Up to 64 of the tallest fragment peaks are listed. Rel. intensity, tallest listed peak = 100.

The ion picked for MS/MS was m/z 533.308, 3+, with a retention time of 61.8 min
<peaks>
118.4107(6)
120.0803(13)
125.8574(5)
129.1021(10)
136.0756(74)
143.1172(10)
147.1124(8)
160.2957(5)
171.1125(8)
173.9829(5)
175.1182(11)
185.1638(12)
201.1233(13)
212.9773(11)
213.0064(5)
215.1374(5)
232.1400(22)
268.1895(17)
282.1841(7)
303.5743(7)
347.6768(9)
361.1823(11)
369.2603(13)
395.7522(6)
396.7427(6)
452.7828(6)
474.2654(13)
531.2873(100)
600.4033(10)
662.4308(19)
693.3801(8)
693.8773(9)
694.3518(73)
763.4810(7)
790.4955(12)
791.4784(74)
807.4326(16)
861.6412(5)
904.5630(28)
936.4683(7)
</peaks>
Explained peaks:
ion	m/z
imm Y	136.0756
internal GI-28	143.1172
internal GI	171.1125
y1	175.1182
a2	185.1638
y2	232.1400
b5^2	282.1841
y6^2	347.6768
y3	361.1823
b3	369.2603
b8^2	452.7828
y4	474.2654
y5	531.2873
b6	662.4308
y12^2	693.3801
y12^2 isotope	693.8773
y6	694.3518
a7	763.4810
b7	791.4784
y7	807.4326
b8	904.5630
y8	936.4683
Proposed peptides:
  LVRPPVQ[Deamidated]IYGIEGR (near certain)
Mods: deamidation on Q7
Elemental formula: C73H120N20O20
Intensity explained: 78%
Backbone bonds with an ion: 11 of 13
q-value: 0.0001
Residues the ladder does not order: L1-V2

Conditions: The sample is from Bos taurus. Proteins were proteolysed with trypsin. Source instrument: Q Exactive HF.